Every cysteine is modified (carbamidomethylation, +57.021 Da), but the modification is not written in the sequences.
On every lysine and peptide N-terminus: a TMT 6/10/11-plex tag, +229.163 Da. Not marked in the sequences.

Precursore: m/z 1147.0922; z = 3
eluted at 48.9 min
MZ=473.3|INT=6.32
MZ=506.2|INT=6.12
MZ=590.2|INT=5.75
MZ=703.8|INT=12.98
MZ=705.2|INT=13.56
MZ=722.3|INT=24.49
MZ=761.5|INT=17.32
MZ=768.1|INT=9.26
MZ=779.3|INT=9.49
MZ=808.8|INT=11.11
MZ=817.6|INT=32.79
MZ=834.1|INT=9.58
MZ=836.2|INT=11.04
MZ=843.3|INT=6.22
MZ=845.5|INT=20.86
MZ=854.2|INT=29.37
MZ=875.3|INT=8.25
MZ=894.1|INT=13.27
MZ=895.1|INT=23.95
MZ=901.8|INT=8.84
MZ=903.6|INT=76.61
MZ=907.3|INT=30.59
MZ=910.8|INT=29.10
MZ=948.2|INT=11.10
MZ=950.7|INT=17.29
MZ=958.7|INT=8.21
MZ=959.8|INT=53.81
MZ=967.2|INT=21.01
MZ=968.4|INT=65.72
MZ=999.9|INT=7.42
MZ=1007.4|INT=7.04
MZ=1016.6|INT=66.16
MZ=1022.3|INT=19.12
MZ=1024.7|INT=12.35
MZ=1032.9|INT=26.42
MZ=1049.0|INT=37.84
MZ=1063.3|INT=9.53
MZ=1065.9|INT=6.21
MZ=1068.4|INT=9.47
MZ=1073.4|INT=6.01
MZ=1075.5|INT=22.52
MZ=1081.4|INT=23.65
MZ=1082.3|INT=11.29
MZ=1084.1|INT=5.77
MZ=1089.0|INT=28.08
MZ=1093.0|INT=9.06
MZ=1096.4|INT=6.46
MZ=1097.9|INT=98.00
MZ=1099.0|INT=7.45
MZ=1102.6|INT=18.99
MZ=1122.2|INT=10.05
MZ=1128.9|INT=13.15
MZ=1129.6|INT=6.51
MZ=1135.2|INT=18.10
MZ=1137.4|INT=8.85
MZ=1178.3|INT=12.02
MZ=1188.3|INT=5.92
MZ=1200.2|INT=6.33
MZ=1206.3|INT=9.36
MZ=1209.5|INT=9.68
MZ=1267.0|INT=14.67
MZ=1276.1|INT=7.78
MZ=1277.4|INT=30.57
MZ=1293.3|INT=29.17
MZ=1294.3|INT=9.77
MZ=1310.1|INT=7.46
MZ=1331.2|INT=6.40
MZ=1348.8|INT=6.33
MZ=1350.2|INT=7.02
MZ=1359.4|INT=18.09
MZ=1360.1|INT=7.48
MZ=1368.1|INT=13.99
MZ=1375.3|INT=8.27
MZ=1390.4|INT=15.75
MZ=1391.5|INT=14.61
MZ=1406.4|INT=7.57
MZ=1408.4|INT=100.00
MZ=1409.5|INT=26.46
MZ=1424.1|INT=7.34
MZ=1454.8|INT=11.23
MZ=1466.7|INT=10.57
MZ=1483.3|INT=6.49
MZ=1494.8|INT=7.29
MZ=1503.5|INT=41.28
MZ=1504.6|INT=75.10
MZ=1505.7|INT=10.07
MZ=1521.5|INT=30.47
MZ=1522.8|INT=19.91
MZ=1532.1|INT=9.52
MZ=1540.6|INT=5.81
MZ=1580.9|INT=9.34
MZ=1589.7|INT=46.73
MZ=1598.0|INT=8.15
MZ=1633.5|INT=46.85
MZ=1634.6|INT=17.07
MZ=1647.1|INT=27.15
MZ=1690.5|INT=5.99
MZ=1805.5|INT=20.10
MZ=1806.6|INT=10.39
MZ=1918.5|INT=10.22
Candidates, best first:
  M[+15.9949]ESEGGADDS[+79.9663]AEEGDLLDDDDNEDRGDDQ: 0.99
Modifications: oxidation on M1 and phosphorylation on S10
Elemental formula: C125[13C]4H197N35[15N]O70PS
Calculated monoisotopic mass: 3438.2525 Da
Precursor mass error: +0.7 ppm
Share of listed intensity explained: 65%
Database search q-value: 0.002
From protein: Heterogeneous nuclear ribonucleoproteins C1/C2 (HNRNPC, P07910)
Organism: Homo sapiens
Observed mass: 3438.255 Da
Peptide ends: one end was not made by the enzyme
Order taken from the database: M1-E2, G26-D27
Annotated peaks: 506.2 is b2, 590.2 is y5, 705.2 is y6, 722.3 is b4, 761.5 is y13^2, 779.3 is b5, 817.6 is y14^2, 834.1 is y7, 836.2 is b6, 854.2 is b15-98^2, 875.3 is y15^2, 903.6 is b15^2 or y16^2, 907.3 is b7, 910.8 is b16-98^2, 948.2 is y8, 959.8 is b16^2, 968.4 is y17^2, 1007.4 is b17-18^2, 1016.6 is b17^2, 1022.3 is b8, 1032.9 is y18^2, 1063.3 is y9, 1068.4 is y19^2, 1137.4 is b9, 1178.3 is y10, 1209.5 is y21^2, 1267.0 is y22^2, 1277.4 is b11-98, 1293.3 is y11, 1294.3 is y11 iso1, 1331.2 is y24^2, 1368.1 is b23^2, 1375.3 is b11 or y26-98^2, 1390.4 is y12-18, 1391.5 is y12-18 iso1, 1406.4 is b12-98, 1408.4 is y12, 1409.5 is y12 iso1, 1424.1 is y26^2, 1454.8 is b25-98^2, 1494.8 is b25-18^2, 1503.5 is b25^2, 1504.6 is b12, 1505.7 is b12 iso1, 1521.5 is y13, 1532.1 is y28^2 or b26^2, 1540.6 is b27-98^2, 1589.7 is b27^2, 1598.0 is b28-98^2, 1633.5 is b13, 1647.1 is b28^2, 1690.5 is b14, 1805.5 is b15

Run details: The sample was prepared from Homo sapiens. Recorded for this sample: strain: HEK293T; material: cells; extract: phosphopeptide enrichment (Fe-NTA); fraction: 1. The protease here was trypsin. For these measurements the instrument was Orbitrap Fusion Lumos and fragmentation was done by CID. Fragments were measured at unit resolution, so match them within 0.5 m/z.